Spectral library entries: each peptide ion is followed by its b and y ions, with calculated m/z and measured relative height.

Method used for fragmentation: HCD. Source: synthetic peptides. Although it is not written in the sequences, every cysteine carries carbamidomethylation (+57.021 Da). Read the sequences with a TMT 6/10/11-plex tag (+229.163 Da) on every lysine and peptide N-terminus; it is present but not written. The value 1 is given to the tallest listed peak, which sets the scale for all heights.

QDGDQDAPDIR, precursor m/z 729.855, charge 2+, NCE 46
<peaks>
175.119 (0.42) <y1>
288.203 (1.00) <y2>
358.229 (0.11) <b1>
403.230 (0.01) <y3>
473.256 (0.15) <b2>
500.283 (0.02) <y4>
530.277 (0.04) <b3>
571.320 (0.15) <y5>
645.304 (0.16) <b4>
773.363 (0.03) <b5>
814.405 (0.02) <y7>
888.390 (0.13) <b6>
959.427 (0.02) <b7>
986.454 (0.02) <y9>
</peaks>

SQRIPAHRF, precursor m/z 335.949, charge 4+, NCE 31
<peaks>
230.127 (0.09) <y3^2>
301.185 (1.00) <b3^2>
314.172 (0.05) <y5^2>
317.202 (0.05) <b1>
322.187 (0.17) <y2>
357.727 (0.19) <b4^2>
406.253 (0.04) <b5^2>
441.772 (0.09) <b6^2>
445.261 (0.06) <b2>
459.246 (0.32) <y3>
510.301 (0.02) <b7^2>
530.283 (0.14) <y4>
601.362 (0.01) <b3>
627.336 (0.11) <y5>
</peaks>

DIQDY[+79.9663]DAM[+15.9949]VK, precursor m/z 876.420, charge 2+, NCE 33
<peaks>
345.197 (1.00) <b1>
376.276 (0.98) <y1>
458.281 (0.61) <b2>
475.344 (0.34) <y2>
586.340 (0.38) <b3>
622.380 (0.07) <y3>
693.417 (0.36) <y4>
701.367 (0.74) <b4>
704.325 (0.01) <y9^2>
808.444 (0.07) <y5>
944.396 (0.05) <b5>
1051.473 (0.15) <y6>
1059.423 (0.49) <b6>
1130.460 (0.13) <b7>
1166.500 (0.08) <y7>
1277.496 (0.14) <b8>
1294.559 (0.02) <y8>
1376.564 (0.06) <b9>
1407.643 (0.07) <y9>
</peaks>

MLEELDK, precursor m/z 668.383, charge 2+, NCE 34
<peaks>
361.211 (0.51) <b1>
376.276 (1.00) <y1>
474.295 (0.27) <b2>
491.303 (0.18) <y2>
603.337 (0.30) <b3>
604.387 (0.21) <y3>
732.380 (0.27) <b4>
733.429 (0.26) <y4>
845.464 (0.16) <b5>
862.472 (0.27) <y5>
960.491 (0.54) <b6>
975.556 (0.35) <y6>
</peaks>

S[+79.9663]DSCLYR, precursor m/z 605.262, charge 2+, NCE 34
<peaks>
175.119 (0.91) <y1>
338.182 (0.19) <y2>
397.169 (0.17) <b1>
451.266 (0.13) <y3>
512.195 (0.38) <b2>
599.228 (0.07) <b3>
611.297 (0.12) <y4>
698.329 (1.00) <y5>
759.258 (0.13) <b4>
813.356 (0.19) <y6>
872.342 (0.23) <b5>
1035.406 (0.10) <b6>
</peaks>